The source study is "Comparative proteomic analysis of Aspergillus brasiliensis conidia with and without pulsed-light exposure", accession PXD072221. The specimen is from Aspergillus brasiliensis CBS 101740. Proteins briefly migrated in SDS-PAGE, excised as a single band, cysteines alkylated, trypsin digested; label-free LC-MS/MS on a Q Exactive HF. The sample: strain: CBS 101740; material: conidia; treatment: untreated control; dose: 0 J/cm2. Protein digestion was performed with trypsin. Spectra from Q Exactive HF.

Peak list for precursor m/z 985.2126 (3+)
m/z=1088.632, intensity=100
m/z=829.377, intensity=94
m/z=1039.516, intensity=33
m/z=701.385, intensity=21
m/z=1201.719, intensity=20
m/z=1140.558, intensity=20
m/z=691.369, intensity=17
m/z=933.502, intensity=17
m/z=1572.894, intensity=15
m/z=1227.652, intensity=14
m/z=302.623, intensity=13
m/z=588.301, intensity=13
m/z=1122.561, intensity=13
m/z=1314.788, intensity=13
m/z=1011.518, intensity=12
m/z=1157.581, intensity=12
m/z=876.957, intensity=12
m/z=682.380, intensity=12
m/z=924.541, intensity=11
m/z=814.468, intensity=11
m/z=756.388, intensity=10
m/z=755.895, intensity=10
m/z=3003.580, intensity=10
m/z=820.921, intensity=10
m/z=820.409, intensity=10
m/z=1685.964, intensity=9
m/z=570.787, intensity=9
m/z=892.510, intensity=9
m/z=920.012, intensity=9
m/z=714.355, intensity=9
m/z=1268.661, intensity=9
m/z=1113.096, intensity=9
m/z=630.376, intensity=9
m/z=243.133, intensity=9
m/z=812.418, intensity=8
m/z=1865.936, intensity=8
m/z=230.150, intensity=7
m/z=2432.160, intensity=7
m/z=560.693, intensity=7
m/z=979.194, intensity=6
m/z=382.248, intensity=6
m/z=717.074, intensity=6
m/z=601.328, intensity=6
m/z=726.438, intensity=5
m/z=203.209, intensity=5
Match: ADRGQSVDPITKIEELLPVYVELLQK, 0.99
PTMs: none; Elemental formula: C133H221N33O42; Calculated monoisotopic mass: 2952.6172 Da; Precursor mass error: -0.4 ppm; Intensity explained: 77%; Source protein: 5-methyltetrahydropteroyltriglutamate--homocysteine S-methyltransferase (ASPBRDRAFT_31046, A0A1L9UI03); Position in protein: 178-203; Species: Aspergillus brasiliensis
Fragment matches: 230.150 (int TK), 243.133 (int IE), 570.787 (b11 2+), 588.301 (int PVYVE), 630.376 (y5), 682.380 (b13-H2O 2+), 691.369 (b13 2+), 701.385 (int PVYVEL), 714.355 (b7), 755.895 (b14 2+), 820.409 (b15 2+), 829.377 (b8), 876.957 (b16 2+), 892.510 (y7), 933.502 (b17 2+), 979.194 (prec-H2O 3+), 1011.518 (a10), 1039.516 (b10), 1088.632 (y9), 1113.096 (b20 2+), 1122.561 (b11-H2O), 1140.558 (b11), 1201.719 (y10), 1268.661 (b12), 1314.788 (y11), 1572.894 (y13), 1685.964 (y14)